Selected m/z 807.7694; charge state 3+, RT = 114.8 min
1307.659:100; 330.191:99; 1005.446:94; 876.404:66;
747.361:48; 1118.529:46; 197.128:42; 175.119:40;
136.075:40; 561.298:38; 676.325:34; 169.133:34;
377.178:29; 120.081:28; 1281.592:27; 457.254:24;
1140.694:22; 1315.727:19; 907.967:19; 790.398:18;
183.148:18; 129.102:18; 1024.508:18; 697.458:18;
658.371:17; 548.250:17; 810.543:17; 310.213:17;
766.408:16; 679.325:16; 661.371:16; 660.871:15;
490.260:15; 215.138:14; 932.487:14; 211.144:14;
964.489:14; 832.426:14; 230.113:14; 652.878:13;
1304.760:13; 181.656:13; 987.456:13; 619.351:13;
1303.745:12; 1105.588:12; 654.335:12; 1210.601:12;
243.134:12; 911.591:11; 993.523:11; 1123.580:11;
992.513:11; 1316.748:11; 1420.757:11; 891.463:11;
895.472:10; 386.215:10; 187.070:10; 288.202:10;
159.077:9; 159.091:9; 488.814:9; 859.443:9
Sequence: KLGIATLLTTQYLEEADALSDR
Reliability: high
Elemental formula: C106H177N27O37 | Monoisotopic mass: 2420.2799 Da | Precursor mass error: +2.7 ppm | Bonds covered: 13 of 21 | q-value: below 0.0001 | Protein match: Doxorubicin resistance ATP-binding protein DrrA (drrA, P9WQL9) | Location: 188-209 | Species: Mycobacterium tuberculosis | Observed mass: 2420.286 Da
Ion assignments:
- 136.075: Imm-Y
- 175.119: y1+
- 377.178: y3+
- 490.260: y4+
- 561.298: y5+
- 676.325: y6+
- 697.458: b7+
- 747.361: y7+
- 810.543: b8+
- 876.404: y8+
- 911.591: b9+
- 1005.446: y9+
- 1118.529: y10+
- 1140.694: b11+
- 1281.592: y11+

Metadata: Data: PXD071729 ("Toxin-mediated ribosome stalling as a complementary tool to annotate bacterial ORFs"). Organism(s): Mycobacterium tuberculosis H37Rv. Digested with trypsin. Data were collected on Orbitrap Eclipse.